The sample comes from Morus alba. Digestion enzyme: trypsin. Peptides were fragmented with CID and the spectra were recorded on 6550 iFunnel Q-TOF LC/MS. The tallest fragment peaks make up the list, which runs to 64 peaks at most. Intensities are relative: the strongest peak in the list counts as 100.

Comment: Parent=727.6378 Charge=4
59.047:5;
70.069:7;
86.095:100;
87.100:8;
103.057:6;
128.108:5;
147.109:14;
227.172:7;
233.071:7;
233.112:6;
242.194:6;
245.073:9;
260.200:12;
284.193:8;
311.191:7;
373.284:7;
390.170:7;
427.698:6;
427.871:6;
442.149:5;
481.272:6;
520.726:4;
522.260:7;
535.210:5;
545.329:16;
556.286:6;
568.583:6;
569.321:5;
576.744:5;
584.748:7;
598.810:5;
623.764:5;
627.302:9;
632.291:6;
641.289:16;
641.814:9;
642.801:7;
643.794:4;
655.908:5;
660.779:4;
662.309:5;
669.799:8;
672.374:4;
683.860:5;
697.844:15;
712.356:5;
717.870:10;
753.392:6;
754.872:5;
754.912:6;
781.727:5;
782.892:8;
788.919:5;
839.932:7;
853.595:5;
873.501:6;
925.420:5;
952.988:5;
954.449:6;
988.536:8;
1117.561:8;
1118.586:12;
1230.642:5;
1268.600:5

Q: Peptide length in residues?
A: It contains 27 residues.

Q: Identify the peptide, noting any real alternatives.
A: AC(cam)GDTHLAVDQLILGLLEDSQIGDLLK
ID confidence: firm

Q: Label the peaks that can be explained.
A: {"L/I immonium": 86.095, "y5": 545.329, "b12^2+": 641.289, "b13^2+": 697.844, "y2": 260.200, "b15^2+": 782.892, "y10": 1117.561, "y9": 988.536, "y3": 373.284, "b11^2+": 584.748, "y8": 873.501, "b12-H2O^2+": 632.291, "b9": 925.420, "y11": 1230.642, "b10^2+": 520.726, "y12^2+": 672.374}